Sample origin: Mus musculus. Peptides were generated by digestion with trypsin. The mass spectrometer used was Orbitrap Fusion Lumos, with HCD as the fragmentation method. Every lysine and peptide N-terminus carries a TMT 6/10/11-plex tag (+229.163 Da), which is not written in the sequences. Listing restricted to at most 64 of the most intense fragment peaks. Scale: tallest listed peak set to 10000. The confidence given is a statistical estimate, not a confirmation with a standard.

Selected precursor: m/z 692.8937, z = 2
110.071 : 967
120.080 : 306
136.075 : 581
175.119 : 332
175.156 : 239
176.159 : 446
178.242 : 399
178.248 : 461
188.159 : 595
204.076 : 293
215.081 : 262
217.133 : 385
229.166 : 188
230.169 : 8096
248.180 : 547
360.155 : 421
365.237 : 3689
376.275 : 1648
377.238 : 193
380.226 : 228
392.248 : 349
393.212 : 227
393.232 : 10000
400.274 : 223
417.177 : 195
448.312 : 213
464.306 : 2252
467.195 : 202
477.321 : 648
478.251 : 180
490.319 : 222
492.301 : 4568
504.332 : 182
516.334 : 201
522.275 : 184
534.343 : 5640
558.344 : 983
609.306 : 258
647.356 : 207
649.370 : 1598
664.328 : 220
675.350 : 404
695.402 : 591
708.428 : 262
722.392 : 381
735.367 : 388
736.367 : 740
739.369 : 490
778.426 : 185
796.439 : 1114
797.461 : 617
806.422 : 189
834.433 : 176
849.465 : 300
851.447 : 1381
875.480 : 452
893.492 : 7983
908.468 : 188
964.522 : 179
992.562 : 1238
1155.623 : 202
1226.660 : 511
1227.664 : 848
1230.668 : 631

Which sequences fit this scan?
#1 YVPFN(+0.98)GTK 99%

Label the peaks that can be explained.
376.275 is y1, 477.321 is y2, 534.343 is y3, 649.370 is y4, 796.439 is y5, 893.492 is y6, 992.562 is y7, 393.232 is b1, 492.301 is b2, 851.447 is b5, 908.468 is b6, 516.334 is y3-H2O, 778.426 is y5-H2O, 875.480 is y6-H2O, 365.237 is a1, 464.306 is a2, 360.155 is int(PFN(+0.98)), 417.177 is int(PFN(+0.98)G), 120.080 is immonium F, 136.075 is immonium Y, 230.169 is tag ion

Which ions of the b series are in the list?
b1, b2, b5 and b6.

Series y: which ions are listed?
y1, y2, y3, y4, y5, y6 and y7.

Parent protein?
Neurofascin (Nfasc, Q810U3), residues 862 to 869.